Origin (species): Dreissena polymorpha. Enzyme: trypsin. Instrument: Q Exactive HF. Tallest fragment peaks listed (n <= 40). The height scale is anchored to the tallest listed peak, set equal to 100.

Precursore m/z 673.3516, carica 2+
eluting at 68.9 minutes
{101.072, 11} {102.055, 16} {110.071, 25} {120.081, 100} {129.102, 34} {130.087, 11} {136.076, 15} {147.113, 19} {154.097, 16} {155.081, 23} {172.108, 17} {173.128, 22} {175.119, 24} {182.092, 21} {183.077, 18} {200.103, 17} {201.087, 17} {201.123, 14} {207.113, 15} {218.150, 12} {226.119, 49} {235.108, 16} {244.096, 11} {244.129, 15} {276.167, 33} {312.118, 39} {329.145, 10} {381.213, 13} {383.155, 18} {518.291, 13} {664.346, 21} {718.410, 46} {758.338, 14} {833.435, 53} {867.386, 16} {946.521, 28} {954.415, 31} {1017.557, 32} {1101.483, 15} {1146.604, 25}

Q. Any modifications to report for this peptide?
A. No, nothing to report.

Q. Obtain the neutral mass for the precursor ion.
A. The neutral mass is 1344.689 Da, from (m/z − 1.00728) × 2.

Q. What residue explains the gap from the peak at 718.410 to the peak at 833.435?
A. The interval measures 115.025 and matches aspartate (D), residue mass 115.027.

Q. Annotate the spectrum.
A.
m/z 175.119: y1 +R
m/z 276.167: y2 +T
m/z 518.291: y4 +LE
m/z 718.410: y6 +SL
m/z 833.435: y7 +D
m/z 946.521: y8 +L
m/z 1017.557: y9 +A
m/z 1146.604: y10 +E
m/z 200.103: b2 +QA
m/z 329.145: b3 +E
m/z 182.092: b2-H2O
m/z 183.077: b2-NH3
m/z 312.118: b3-NH3
m/z 383.155: b4-NH3
m/z 101.072: a1
m/z 172.108: a2
m/z 664.346: parent-H2O++
m/z 173.128: SL-CO internal
m/z 201.087: AE internal
m/z 201.123: SL internal
m/z 102.055: imm. E

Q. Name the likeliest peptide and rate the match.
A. QAEALDSLLETR
Assignment confidence: confident

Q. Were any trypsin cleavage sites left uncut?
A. None.